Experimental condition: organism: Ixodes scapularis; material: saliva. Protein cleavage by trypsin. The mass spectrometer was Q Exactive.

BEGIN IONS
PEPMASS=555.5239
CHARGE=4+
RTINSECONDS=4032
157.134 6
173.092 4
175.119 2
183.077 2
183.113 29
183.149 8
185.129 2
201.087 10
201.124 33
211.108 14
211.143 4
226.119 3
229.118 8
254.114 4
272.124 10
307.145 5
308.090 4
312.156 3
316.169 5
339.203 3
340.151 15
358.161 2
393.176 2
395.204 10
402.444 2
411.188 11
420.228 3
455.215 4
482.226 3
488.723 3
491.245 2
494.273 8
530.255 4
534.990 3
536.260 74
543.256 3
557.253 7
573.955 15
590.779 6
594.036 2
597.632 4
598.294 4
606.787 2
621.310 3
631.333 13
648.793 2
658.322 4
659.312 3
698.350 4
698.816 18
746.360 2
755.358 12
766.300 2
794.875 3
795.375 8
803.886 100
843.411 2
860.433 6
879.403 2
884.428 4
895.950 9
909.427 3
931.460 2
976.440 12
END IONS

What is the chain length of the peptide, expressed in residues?
19 residues in total.

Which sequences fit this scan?
EVEAALPITDRDYDHVYGR
Probability correct: 99%

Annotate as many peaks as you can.
175.119 (y1 +R), 395.204 (y3 +YG), 494.273 (y4 +V), 631.333 (y5 +H), 316.169 (y5^2), 746.360 (y6 +D), 909.427 (y7 +Y), 455.215 (y7^2), 590.779 (y9^2 +RD), 698.816 (y11^2 +TD), 755.358 (y12^2 +I), 803.886 (y13^2 +P), 536.260 (y13^3), 860.433 (y14^2 +L), 573.955 (y14^3), 895.950 (y15^2 +A), 597.632 (y15^3), 931.460 (y16^2 +A), 621.310 (y16^3), 229.118 (b2 +EV), 358.161 (b3 +E), 794.875 (b14^2), 795.375 (y13-NH3^2), 211.108 (b2-H2O), 340.151 (b3-H2O), 411.188 (b4-H2O), 482.226 (b5-H2O), 201.124 (a2), 157.134 (internal AL-CO), 173.092 (internal EA-CO), 183.077 (internal EA-H2O), 183.149 (internal LP-CO), 185.129 (internal AL), 201.087 (internal EA), 211.143 (internal LP), 254.114 (internal EAA-H2O), 272.124 (internal EAA), 698.350 (internal PITDRD)